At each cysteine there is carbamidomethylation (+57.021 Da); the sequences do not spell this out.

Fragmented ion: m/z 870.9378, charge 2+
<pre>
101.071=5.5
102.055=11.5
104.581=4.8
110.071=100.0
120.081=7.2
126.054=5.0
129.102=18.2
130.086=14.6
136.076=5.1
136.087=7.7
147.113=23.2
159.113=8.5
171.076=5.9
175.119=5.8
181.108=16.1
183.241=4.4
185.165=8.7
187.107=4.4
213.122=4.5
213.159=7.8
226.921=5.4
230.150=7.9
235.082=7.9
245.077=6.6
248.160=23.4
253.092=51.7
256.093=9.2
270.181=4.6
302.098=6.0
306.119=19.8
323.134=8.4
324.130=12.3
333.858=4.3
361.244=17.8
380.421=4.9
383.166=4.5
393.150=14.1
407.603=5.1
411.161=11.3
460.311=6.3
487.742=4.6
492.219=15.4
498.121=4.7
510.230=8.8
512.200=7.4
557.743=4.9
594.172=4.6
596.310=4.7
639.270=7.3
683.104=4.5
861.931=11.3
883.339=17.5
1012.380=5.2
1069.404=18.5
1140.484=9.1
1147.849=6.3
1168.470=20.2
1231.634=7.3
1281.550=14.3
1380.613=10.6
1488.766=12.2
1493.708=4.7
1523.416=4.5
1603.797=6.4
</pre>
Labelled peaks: 147.113 -> y1 +K, 248.160 -> y2 +T, 361.244 -> y3 +L, 460.311 -> y4 +V, 1231.634 -> y11, 1488.766 -> y14 +ASV, 1603.797 -> y15 +D, 253.092 -> b2 +HD, 324.130 -> b3 +A, 411.161 -> b4 +S, 510.230 -> b5 +V, 639.270 -> b6 +E, 883.339 -> b8 +ED, 1012.380 -> b9 +E, 1069.404 -> b10 +G, 1168.470 -> b11 +V, 1281.550 -> b12 +L, 1380.613 -> b13 +V, 1493.708 -> b14 +L, 129.102 -> y1-H2O, 130.086 -> y1-NH3, 230.150 -> y2-H2O, 235.082 -> b2-H2O, 306.119 -> b3-H2O, 393.150 -> b4-H2O, 492.219 -> b5-H2O, 383.166 -> a4, 861.931 -> prec-H2O^2, 159.113 -> internal SV-CO, 185.165 -> internal VL-CO, 187.107 -> internal SV, 213.159 -> internal VL, 245.077 -> internal ED, 270.181 -> internal GVL, 302.098 -> internal DEG, 102.055 -> imm. E, 110.071 -> imm. H
Candidates, best first:
* HDASVEEDEGVLVLTK: near certain, 99%
Modifications: none
Monoisotopic mass: 1739.8578 Da
Error: +1.9 ppm
Bond coverage: 14 of 15
From protein: Protein disulfide-isomerase (pdi, A0A1S0S010)
Protein's organism: Brugia malayi
Precursor neutral mass: 1739.861 Da
Specificity: one end was not made by the enzyme
Residues whose order the peaks leave open: E7-D8

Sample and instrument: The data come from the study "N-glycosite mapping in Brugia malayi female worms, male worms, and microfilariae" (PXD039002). Source species: Brugia malayi. The sample: material: whole worms; time: adult male; treatment: PNGase F deglycosylation in 18O water; extract: total tryptic peptides (no enrichment). Peptides were generated by digestion with trypsin. The experiment used Q Exactive as its mass spectrometer.